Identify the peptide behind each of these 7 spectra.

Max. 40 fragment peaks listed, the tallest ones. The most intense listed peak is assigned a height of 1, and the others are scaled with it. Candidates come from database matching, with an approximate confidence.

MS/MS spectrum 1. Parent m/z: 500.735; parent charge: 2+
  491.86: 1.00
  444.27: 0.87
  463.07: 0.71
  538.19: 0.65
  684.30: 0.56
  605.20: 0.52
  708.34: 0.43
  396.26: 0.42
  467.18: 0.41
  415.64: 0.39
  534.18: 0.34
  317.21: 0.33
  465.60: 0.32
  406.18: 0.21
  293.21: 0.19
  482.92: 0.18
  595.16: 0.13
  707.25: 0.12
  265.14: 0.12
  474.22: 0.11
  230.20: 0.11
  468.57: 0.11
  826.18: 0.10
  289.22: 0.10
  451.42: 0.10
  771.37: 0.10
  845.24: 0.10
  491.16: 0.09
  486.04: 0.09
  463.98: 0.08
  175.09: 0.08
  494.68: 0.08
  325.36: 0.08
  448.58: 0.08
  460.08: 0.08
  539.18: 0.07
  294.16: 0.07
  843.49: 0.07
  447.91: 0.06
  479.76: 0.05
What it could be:
#1 [Acetyl]-AGPGAAAGC[Carbamidomethyl]AR, probability 99%
Formula: C39H65N15O14S
Theoretical neutral mass: 999.4556 Da
Bond coverage: 7 of 10
Source protein: MIA SH3 domain ER export factor 2 (Mia2, H3BJS0)
Order not shown by the fragments: P3-A5, C9-A10
Interpreted peaks: 175.09 y1 | 396.26 b5 | 406.18 y3 | 415.64 y9++ | 444.27 y10++ | 463.07 y4 | 463.98 y4 M+1 | 467.18 b6 | 491.86 prec-H2O++ | 534.18 y5 | 538.19 b7 | 539.18 b7 M+1 | 595.16 b8 | 605.20 y6 | 826.18 b10

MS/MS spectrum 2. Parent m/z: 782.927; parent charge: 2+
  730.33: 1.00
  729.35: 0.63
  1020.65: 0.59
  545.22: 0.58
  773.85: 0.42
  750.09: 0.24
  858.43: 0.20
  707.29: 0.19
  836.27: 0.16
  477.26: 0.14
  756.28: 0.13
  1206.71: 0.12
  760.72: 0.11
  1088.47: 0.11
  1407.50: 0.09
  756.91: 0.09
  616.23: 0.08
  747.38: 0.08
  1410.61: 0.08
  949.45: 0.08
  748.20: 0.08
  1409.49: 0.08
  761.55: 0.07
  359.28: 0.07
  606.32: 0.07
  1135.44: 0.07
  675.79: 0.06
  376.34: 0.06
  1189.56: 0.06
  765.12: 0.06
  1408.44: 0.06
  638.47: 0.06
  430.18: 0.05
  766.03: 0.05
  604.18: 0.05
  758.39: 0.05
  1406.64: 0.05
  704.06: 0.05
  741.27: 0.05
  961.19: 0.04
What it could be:
#1 [TMT6plex]-EADALETETK[TMT6plex], probability 99%
Formula: C61[13C]8H115N13[15N]2O25
Theoretical neutral mass: 1563.8398 Da
Bond coverage: 9 of 9
Source protein: Pleckstrin homology-like domain family B member 1 (Phldb1, Q6PDH0)
Order not shown by the fragments: none
Interpreted peaks: 376.34 y1 | 430.18 b2 | 477.26 y2 | 545.22 b3 | 606.32 y3 | 616.23 b4 | 707.29 y4 | 729.35 b5 | 773.85 prec-H2O++ | 836.27 y5 | 858.43 b6 | 949.45 y6 | 1020.65 y7 | 1088.47 b8 | 1135.44 y8 | 1206.71 y9

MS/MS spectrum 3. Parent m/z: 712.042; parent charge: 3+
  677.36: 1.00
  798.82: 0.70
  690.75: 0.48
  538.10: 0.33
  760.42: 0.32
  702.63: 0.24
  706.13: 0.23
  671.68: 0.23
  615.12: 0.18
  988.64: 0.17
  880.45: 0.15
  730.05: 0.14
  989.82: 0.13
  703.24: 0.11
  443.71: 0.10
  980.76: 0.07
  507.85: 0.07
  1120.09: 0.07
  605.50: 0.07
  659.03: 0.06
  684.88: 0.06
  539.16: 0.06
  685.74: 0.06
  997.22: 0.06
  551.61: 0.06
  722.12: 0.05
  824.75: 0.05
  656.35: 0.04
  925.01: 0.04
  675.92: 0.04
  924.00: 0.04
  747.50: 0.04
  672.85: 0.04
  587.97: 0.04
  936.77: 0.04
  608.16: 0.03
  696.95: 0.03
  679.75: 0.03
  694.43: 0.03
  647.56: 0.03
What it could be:
#1 [TMT6plex]-GQAEDRQPVTVADYISR, probability 99%
Formula: C88[13C]4H149N26[15N]O31
Theoretical neutral mass: 2133.1017 Da
Bond coverage: 8 of 16
Source protein: RNA-binding protein FXR1 (Fxr1, Q61584)
Order not shown by the fragments: G1-A3, Q7-T10, V11-D13, S16-R17
Interpreted peaks: 443.71 b6++ | 538.10 y4 | 539.16 y4 M+1 | 615.12 b4 | 656.35 b10++ | 702.63 y12++ | 730.05 b5 | 760.42 y13++ | 798.82 b13++ | 824.75 y14++ | 880.45 b14++ | 936.77 b15++

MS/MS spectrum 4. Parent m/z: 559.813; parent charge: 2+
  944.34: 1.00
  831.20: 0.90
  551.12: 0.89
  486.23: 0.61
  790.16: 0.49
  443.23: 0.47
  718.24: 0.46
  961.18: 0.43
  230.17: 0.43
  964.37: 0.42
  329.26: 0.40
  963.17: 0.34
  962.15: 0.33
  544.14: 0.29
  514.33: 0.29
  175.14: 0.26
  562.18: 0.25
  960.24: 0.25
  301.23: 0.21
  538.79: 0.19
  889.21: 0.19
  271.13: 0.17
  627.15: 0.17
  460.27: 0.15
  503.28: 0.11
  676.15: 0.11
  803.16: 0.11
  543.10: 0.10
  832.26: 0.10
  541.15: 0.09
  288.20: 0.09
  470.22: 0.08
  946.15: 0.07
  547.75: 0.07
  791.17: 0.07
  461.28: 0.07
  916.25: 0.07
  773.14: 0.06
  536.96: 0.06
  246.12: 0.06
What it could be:
#1 [TMT6plex]-VNDC[Carbamidomethyl]ILR, probability 95%
Formula: C44[13C]4H84N13[15N]O14S
Theoretical neutral mass: 1117.6117 Da
Bond coverage: 5 of 6
Order not shown by the fragments: D3-C4
Interpreted peaks: 175.14 y1 | 271.13 y2-NH3 | 288.20 y2 | 301.23 a1 | 329.26 b1 | 443.23 b2 | 541.15 b3-NH3 | 544.14 y4-NH3 | 551.12 prec-H2O++ | 676.15 y5 | 718.24 b4 | 773.14 y6-NH3 | 790.16 y6 | 791.17 y6 M+1 | 831.20 b5 | 832.26 b5 M+1 | 944.34 b6

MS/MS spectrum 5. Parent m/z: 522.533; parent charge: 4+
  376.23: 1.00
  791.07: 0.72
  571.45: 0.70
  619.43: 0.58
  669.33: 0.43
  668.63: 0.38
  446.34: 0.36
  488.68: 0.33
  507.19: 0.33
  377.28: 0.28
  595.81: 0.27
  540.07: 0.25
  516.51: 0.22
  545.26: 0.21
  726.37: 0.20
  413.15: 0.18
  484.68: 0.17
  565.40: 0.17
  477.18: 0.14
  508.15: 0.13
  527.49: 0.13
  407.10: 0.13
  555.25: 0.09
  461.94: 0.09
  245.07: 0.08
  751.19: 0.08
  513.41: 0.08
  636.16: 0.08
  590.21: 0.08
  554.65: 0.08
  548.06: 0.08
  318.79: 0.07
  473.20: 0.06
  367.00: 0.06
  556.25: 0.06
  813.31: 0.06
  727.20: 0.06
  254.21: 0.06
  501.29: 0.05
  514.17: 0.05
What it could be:
#1 [TMT6plex]-YDGK[TMT6plex]WEVDEMK[TMT6plex], probability 99%
Formula: C86[13C]12H150N17[15N]3O27S
Theoretical neutral mass: 2086.1014 Da
Bond coverage: 9 of 10
Source protein: Calnexin (Canx, P35564)
Order not shown by the fragments: Y1-D2
Interpreted peaks: 254.21 y2++ | 318.79 y3++ | 376.23 y1 | 377.28 y1 M+1 | 461.94 b4++ | 507.19 y2 | 527.49 y9+++ | 555.25 b5++ | 565.40 b3 | 619.43 b6++ | 636.16 y3 | 669.33 b7++ | 726.37 b8++ | 751.19 y4 | 791.07 b9++

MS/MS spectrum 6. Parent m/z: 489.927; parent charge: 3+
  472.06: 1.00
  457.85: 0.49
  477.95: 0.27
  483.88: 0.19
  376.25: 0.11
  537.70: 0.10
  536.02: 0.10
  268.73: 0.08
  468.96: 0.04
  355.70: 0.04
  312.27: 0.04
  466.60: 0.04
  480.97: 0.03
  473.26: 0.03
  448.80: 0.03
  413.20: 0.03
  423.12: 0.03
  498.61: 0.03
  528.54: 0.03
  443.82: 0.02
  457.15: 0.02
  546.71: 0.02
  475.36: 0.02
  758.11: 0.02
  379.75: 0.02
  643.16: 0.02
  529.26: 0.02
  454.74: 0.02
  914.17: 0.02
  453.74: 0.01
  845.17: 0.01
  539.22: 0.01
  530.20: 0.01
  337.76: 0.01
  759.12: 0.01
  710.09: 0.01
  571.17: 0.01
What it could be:
#1 [TMT6plex]-WNIDSSC[Carbamidomethyl]K[TMT6plex], probability 99%
Formula: C58[13C]8H104N14[15N]2O19S
Theoretical neutral mass: 1466.7593 Da
Bond coverage: 5 of 7
Source protein: Transferrin receptor protein 1 (Tfrc, Q62351)
Order not shown by the fragments: W1-I3
Interpreted peaks: 268.73 y2++ | 355.70 y4++ | 376.25 y1 | 413.20 y5++ | 423.12 b5++ | 457.85 b6-H2O++ | 466.60 b6++ | 483.88 prec-H2O+++ | 536.02 y2 | 537.70 b7-H2O++ | 546.71 b7++ | 758.11 b4 | 759.12 b4 M+1

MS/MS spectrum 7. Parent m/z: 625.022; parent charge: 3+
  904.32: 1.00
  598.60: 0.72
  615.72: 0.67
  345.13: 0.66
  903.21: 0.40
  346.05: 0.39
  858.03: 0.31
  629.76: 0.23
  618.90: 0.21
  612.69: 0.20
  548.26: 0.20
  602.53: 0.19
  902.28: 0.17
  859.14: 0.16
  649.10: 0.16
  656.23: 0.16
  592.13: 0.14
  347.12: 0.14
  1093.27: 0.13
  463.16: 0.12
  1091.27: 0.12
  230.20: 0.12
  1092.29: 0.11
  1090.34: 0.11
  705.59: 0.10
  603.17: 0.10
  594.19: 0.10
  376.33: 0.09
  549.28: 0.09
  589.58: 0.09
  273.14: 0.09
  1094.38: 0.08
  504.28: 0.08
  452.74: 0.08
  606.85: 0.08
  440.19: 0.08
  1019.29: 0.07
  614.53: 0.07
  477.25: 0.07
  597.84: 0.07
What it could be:
#1 [TMT6plex]-K[TMT6plex]YESEESVSK[TMT6plex], probability 90%
Formula: C74[13C]12H140N15[15N]3O27
Theoretical neutral mass: 1872.0449 Da
Bond coverage: 6 of 9
Source protein: Lysosomal-trafficking regulator (Lyst, P97412)
Order not shown by the fragments: K1-E3, S4-E5
Interpreted peaks: 376.33 y1 | 440.19 b3++ | 463.16 y2 | 548.26 b5++ | 612.69 b6++ | 656.23 b7++

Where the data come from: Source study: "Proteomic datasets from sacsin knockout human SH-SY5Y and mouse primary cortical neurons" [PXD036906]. The sample was taken from Mus musculus. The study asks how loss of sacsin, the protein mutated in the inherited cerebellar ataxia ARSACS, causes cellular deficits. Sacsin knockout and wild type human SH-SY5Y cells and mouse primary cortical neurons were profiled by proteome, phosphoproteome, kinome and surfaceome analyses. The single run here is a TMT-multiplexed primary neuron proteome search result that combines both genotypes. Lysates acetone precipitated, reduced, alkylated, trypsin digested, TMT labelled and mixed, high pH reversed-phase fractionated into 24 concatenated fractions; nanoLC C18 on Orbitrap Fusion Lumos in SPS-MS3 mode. Digestion enzyme: trypsin. Fragmented using CID. Low-resolution MS/MS; allow 0.5 m/z on fragment masses.